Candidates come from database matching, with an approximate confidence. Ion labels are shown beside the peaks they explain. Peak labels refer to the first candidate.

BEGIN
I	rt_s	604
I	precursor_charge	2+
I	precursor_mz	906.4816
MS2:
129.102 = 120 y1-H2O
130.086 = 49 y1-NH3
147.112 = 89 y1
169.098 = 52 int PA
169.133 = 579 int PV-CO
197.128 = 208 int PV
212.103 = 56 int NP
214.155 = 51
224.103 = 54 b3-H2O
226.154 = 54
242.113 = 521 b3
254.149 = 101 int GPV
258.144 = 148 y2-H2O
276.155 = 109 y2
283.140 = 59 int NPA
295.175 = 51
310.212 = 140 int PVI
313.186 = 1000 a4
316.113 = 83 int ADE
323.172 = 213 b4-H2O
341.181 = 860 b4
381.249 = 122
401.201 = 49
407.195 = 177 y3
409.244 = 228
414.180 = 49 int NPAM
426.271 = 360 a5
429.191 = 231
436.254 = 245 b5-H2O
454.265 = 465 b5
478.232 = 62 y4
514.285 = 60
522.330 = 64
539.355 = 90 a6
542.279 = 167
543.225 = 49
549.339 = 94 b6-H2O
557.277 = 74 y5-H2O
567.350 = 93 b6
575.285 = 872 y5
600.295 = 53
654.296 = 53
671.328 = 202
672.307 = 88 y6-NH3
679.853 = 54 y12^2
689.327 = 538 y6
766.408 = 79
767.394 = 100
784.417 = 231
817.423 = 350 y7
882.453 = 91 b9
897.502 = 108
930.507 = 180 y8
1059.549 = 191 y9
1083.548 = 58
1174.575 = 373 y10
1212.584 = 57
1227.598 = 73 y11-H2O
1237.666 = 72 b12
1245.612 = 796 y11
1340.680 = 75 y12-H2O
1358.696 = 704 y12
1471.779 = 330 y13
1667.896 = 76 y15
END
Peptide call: SGPVILADEIKNPAMEK, probability 99%
Elemental formula: C79H134N20O26S
Precursor mass error: -0.7 ppm
Intensity explained: 84%
Bonds covered: 15 of 16
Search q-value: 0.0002
Precursor neutral mass: 1810.949 Da
Residues whose order the peaks leave open: S1-G2

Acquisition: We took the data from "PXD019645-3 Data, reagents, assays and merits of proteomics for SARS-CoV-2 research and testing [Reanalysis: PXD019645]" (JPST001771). Conditions of this sample: material: cells. Protease used: trypsin. Analysis was carried out on Orbitrap Fusion Lumos.